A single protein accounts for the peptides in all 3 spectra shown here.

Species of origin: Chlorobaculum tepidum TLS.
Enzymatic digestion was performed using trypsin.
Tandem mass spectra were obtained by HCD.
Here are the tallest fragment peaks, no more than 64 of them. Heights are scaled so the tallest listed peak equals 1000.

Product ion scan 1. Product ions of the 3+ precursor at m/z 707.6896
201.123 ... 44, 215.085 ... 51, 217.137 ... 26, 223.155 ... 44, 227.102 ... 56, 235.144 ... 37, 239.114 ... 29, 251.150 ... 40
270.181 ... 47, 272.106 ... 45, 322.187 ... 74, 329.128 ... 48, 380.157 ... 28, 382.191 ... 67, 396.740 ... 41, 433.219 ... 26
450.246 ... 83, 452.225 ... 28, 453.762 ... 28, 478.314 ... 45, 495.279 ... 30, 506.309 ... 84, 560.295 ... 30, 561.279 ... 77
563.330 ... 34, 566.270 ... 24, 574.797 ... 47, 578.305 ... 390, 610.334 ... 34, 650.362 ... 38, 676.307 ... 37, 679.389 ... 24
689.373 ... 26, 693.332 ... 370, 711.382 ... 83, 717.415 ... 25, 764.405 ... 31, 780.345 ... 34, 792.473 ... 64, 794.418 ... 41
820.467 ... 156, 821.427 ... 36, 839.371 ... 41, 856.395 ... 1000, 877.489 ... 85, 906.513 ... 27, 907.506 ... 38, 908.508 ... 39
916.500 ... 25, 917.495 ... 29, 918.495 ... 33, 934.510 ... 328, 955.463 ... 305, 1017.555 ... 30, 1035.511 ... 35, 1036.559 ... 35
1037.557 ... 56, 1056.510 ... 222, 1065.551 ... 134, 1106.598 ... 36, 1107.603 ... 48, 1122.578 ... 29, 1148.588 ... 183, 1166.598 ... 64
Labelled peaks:
y2 +FR: 322.187
y3 +Q: 450.246
y4 +Q: 578.305
y5 +D: 693.332
y6 +Y: 856.395
y7 +V: 955.463
y8 +T: 1056.510
b3 +IGV: 270.181
b5 +VH: 506.309
b6 +G: 563.330
b7 +S: 650.362
b9 +GI: 820.467
b10 +G: 877.489
b11 +G: 934.510
b12 +M: 1065.551
b13 +T: 1166.598
y3-17: 433.219
y4-18: 560.295
y4-17: 561.279
y5-17: 676.307
y6-17: 839.371
b8-18: 689.373
b11-18: 916.500
b13-18: 1148.588
b13-18(2+): 574.797
a5: 478.314
a9: 792.473
a11: 906.513
a12: 1037.557
internal TV: 201.123
b11-18 isotope: 917.495
b11-18 2nd isotope: 918.495
Peptide: IGVVHGSGIGGMTVYDQQFR [99%]

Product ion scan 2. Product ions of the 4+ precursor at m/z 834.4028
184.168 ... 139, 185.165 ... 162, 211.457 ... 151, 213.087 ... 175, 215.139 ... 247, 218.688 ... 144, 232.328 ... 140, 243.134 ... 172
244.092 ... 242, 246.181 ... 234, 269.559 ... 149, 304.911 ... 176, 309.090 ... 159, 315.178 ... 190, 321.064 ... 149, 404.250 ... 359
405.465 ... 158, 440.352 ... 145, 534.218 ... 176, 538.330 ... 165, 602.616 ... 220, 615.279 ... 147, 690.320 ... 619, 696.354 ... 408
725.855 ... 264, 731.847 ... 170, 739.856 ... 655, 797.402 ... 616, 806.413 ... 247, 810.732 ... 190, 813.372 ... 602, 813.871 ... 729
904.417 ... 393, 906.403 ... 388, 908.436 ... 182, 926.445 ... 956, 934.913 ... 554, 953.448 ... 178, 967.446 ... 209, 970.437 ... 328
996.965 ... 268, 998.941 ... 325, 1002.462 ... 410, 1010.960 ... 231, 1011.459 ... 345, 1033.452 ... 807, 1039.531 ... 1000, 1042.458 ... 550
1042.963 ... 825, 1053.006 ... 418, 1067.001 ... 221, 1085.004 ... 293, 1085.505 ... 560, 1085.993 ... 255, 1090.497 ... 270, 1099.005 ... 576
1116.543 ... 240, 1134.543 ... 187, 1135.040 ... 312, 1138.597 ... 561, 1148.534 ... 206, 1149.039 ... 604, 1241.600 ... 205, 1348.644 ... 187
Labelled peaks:
y2 +VK: 246.181
y4 +SA: 404.250
y6 +YE: 696.354
y7 +T: 797.402
y8 +E: 926.445
y9 +I: 1039.531
y10 +V: 1138.597
b3 +ASR: 315.178
b6 +PYD: 690.320
b8 +VD: 904.417
b13(2+): 739.856
b14(2+) +M[Oxidation]: 813.372
b16(2+) +GE: 906.403
b17(2+) +G: 934.913
b18(2+) +A: 970.437
b19(2+) +G: 998.941
b20(2+) +S: 1042.458
b21(2+) +L: 1099.005
b22(2+) +V: 1148.534
y8-18: 908.436
b20-18(2+): 1033.452
b21-17(2+): 1090.497
internal IE-28: 215.139
internal IE: 243.134
internal GEG: 244.092
b14(2+) isotope: 813.871
b20(2+) isotope: 1042.963
Peptide: ASRPYDVDRDGFVM[Oxidation]GEGAGSLVIETYESAVK [99%]

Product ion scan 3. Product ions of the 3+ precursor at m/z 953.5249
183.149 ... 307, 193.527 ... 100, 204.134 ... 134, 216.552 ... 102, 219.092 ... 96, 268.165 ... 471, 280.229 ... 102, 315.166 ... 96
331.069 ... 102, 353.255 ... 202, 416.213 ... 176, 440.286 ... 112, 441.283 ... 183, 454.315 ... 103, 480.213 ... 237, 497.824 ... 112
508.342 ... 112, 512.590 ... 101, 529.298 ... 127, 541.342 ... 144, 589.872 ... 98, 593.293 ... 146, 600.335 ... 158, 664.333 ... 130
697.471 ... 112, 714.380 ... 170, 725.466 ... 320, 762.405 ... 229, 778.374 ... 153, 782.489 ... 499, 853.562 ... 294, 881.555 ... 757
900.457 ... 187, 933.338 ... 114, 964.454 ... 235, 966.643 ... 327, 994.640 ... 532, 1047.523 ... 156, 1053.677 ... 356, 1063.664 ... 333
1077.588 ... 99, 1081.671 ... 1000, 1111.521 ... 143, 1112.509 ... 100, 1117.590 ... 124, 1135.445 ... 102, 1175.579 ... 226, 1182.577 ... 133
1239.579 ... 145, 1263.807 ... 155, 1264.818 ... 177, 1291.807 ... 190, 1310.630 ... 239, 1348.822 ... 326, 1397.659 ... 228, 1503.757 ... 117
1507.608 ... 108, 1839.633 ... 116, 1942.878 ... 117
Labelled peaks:
y2 +GK: 204.134
y4 +M[Oxidation]E: 480.213
y5 +L: 593.293
y6 +A: 664.333
y7 +N: 778.374
y8 +W: 964.454
y9 +F: 1111.521
y10 +A: 1182.577
y11 +G: 1239.579
y12 +A: 1310.630
y13 +S: 1397.659
b4: 454.315
b7 +TGI: 725.466
b8 +G: 782.489
b9 +V: 881.555
b9(2+): 441.283
b10 +L: 994.640
b10(2+): 497.824
b11 +S: 1081.671
b11(2+): 541.342
b12(2+) +P: 589.872
b13 +I: 1291.807
b14 +G: 1348.822
y3-18: 315.166
y4-64: 416.213
y5-64: 529.298
y6-64: 600.335
y7-64: 714.380
y8-64: 900.457
y9-64: 1047.523
y11-64: 1175.579
y15-64: 1503.757
b11-18: 1063.664
a7: 697.471
a9: 853.562
a10: 966.643
a11: 1053.677
a13: 1263.807
internal PIG: 268.165
a13 isotope: 1264.818
Peptide: RVVVTGIGVLSPIGLSAGAFWNALM[Oxidation]EGK [99%]

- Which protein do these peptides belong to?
  3-oxoacyl-[acyl-carrier-protein] synthase 2 (fabF, Q8KAN8).

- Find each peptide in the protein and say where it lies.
  RVVVTGIGVLSPIGLSAGAFWNALMEGK (3-30), IGVVHGSGIGGMTVYDQQFR (99-118), ASRPYDVDRDGFVMGEGAGSLVIETYESAVK (217-247).

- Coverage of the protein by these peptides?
  Residues covered: 79; residues in the protein: 413; coverage: 19%.